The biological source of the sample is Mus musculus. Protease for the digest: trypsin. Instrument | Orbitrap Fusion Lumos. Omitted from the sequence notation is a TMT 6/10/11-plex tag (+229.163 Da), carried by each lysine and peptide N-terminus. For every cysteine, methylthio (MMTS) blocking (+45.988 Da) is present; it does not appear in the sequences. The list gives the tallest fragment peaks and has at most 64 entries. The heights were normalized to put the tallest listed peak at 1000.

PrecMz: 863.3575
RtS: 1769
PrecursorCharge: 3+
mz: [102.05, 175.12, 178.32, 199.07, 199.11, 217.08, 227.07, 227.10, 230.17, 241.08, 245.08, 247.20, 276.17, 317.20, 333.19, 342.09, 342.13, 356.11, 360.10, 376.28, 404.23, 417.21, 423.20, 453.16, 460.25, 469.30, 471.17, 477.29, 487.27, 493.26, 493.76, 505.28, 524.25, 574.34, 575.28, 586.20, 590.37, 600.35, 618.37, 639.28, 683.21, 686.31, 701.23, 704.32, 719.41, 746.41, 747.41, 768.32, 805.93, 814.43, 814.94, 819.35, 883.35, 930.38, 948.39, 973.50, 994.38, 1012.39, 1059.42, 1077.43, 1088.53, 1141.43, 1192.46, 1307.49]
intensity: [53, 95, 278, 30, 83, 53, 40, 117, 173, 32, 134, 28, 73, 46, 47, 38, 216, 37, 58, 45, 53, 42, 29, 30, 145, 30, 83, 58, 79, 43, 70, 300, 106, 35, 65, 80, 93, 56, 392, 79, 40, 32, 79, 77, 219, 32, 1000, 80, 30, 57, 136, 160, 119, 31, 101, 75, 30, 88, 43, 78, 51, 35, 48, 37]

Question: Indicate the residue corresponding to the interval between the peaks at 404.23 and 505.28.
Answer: The residue mass of threonine (T) is 101.05, which matches the gap of 101.05.

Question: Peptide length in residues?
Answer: 20 amino acid residues.

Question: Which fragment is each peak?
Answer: 175.12 = y1 | 276.17 = y2 | 423.20 = y3 | 524.25 = y4 | 639.28 = y5 | 768.32 = y6 | 883.35 = y7 | 1012.39 = y8 | 1141.43 = y9 | 317.20 = b1 | 404.23 = b2 | 505.28 = b3 | 618.37 = b4 | 747.41 = b5 | 973.50 = b7 | 1088.53 = b8 | 460.25 = y4-CH4SO | 575.28 = y5-CH4SO | 704.32 = y6-CH4SO | 819.35 = y7-CH4SO | 948.39 = y8-CH4SO | 994.38 = y8-H2O | 1077.43 = y9-CH4SO | 1192.46 = y10-CH4SO | 1307.49 = y11-CH4SO | 487.27 = b3-H2O | 600.35 = b4-H2O | 477.29 = a3 | 590.37 = a4 | 719.41 = a5 | 199.07 = DT-H2O internal | 199.11 = EP-CO internal | 217.08 = DT internal | 227.07 = ED-H2O internal | 227.10 = EP internal | 245.08 = ED internal | 342.09 = DED-H2O internal | 342.13 = PED internal | 360.10 = DED internal | 471.17 = EPED internal | 586.20 = PEDED internal | 701.23 = PEDEDD internal | 102.05 = E immonium | 230.17 = tag ion

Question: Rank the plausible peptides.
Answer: SSTLEPEDEDDEEDEDTM[Oxidation]TR
Match probability: 99%

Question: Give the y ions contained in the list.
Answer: y1, y2, y3, y4, y5, y6, y7, y8 and y9.

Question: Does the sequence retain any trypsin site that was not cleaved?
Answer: No, none.

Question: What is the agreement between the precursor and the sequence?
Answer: The mass error is +2.5 ppm, as the calculated m/z is 863.3553.

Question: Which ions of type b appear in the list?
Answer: b1, b2, b3, b4, b5, b7 and b8.